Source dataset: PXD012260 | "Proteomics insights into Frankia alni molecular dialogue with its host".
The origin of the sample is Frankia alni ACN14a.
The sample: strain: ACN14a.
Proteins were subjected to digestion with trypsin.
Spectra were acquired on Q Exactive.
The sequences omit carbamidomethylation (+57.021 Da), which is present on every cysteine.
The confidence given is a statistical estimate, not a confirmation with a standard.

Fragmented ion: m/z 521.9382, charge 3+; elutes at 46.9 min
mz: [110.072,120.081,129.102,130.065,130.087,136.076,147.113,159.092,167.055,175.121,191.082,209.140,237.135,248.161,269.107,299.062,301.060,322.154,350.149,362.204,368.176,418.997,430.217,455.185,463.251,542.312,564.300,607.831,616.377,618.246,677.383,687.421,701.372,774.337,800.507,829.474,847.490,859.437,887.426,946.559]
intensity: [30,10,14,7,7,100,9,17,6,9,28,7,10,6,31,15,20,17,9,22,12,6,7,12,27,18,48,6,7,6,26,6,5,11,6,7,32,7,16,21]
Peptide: YWMHVGLLTTGGTK
ID confidence: 99%
Lower-ranked matches: none found
Modified residues: none | Monoisotopic mass: 1562.7915 Da | Mass error: +0.8 ppm | Share of listed intensity explained: 79% | Backbone bonds with an ion: 11 of 13 | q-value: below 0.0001 | Protein: Cysteine--tRNA ligase (cysS1, Q0RBP0) | Protein positions: 203-216 | Measured neutral mass: 1562.793 Da
Ion assignments:
ion	m/z
imm. Y	136.076
y6	564.300
y9	847.490
internal-MH	269.107
imm. H	110.072
y5	463.251
y7	677.383
y4	362.204
y10	946.559
y11²⁺	542.312
a2	322.154
imm. W	159.092
b7	887.426
y1-H2O	129.102
internal-MHV	368.176
internal-WMH	455.185
b6	774.337
internal-HV	237.135
b2	350.149
y1	147.113
y1-NH3	130.087
internal-HV-CO	209.140
y9-H2O	829.474
b4	618.246
y2	248.161
y12²⁺	607.831